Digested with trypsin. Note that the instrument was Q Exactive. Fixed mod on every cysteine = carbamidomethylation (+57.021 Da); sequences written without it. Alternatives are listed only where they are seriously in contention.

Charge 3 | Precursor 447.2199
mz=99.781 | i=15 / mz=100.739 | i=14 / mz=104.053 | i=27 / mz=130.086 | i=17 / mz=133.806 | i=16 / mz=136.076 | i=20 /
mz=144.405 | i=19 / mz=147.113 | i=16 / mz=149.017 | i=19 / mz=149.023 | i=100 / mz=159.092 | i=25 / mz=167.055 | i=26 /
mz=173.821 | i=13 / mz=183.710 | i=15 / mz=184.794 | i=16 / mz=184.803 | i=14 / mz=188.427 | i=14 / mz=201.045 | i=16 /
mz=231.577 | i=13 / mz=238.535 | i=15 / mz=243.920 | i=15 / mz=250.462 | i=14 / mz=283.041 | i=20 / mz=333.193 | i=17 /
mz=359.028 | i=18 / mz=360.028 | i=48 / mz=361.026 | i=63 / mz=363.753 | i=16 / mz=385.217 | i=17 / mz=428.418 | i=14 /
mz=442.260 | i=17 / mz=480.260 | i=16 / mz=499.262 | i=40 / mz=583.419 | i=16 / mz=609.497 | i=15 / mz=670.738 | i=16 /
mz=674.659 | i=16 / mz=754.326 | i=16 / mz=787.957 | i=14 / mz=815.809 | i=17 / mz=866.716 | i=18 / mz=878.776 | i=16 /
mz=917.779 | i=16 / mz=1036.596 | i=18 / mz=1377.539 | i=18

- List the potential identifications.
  {"VRENMTEFWK": "high, 99%"}

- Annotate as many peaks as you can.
  y1+ at 147.113 | y2+ at 333.193 | y3+ at 480.260 | b3+ at 385.217 | b4+ at 499.262 | y1-NH3+ at 130.086 | immonium M at 104.053 | immonium W at 159.092

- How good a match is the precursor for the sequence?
  theoretical_mz=447.2203; error=-0.9 ppm.

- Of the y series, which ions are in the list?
  y1, y2 and y3.

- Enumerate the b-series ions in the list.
  b3 and b4.

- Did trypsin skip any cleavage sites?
  1 altogether: after R2.